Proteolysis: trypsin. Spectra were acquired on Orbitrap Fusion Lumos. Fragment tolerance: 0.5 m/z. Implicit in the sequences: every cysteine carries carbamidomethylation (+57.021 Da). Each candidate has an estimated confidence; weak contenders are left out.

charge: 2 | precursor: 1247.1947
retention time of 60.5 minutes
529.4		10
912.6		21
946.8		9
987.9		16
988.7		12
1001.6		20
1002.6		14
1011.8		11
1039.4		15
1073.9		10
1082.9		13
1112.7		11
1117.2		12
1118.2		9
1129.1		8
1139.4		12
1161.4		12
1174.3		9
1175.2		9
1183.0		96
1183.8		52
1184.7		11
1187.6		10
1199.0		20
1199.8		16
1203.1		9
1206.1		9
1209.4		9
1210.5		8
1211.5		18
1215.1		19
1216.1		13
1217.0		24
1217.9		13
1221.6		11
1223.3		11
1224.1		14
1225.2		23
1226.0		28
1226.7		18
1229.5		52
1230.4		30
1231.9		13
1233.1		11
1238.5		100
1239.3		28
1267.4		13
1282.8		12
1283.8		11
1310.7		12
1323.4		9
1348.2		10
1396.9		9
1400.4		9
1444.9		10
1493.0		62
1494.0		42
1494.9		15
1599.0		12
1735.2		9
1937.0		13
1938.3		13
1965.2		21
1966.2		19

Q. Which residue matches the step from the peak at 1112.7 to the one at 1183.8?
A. The spacing of 71.1 matches alanine (A), whose residue mass is 71.0.

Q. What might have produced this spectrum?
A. {"ESLSGQAATRPLVATVGLNVPASVR": "confident"}

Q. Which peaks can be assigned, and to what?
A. y5+ 529.4; y9+ 912.6; y19++ 946.8; b10+ 1001.6; b10+ 13C 1002.6; y10+ 1011.8; y21++ 1039.4; y22++ 1082.9; y11+ 1112.7; y23++ 1139.4; y24++ 1183.0; y12+ 1183.8; y12+ 13C 1184.7; precursor-H2O++ 1238.5; y13+ 1282.8; y13+ 13C 1283.8; b13+ 1310.7; y15+ 1493.0; y15+ 13C 1494.0; b20+ 1965.2; b20+ 13C 1966.2

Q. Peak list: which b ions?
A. b10, b13 and b20.

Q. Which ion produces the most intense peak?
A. You are looking at precursor-H2O++ at m/z 1238.5, which corresponds to the whole peptide after loss of water.

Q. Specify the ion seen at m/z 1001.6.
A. That's b10+ at m/z 1001.6, in other words the first 10 residues (ESLSGQAATR), charge 1+.

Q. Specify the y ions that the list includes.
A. y5, y9, y10, y11, y12, y13, y15, y19, y21, y22, y23 and y24.